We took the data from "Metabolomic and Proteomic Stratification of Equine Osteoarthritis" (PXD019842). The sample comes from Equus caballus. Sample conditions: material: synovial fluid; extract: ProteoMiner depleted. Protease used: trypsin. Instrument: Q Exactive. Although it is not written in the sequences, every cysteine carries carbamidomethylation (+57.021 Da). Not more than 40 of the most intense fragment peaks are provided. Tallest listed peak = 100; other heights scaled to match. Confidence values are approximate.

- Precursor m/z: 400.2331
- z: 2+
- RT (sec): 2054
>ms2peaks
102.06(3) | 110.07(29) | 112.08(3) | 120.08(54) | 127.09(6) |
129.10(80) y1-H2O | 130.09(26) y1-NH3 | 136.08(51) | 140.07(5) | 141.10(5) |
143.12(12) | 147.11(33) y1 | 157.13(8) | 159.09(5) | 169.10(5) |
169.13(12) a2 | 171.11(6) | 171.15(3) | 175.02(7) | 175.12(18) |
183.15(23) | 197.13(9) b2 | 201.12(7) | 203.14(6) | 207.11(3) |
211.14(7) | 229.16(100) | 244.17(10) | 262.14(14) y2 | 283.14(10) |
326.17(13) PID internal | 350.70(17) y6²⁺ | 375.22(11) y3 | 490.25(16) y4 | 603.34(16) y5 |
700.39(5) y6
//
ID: VPIDIDK
Posterior probability: 99%
Cleavages seen: 6 of 6
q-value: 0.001
Specificity: one end was not made by the enzyme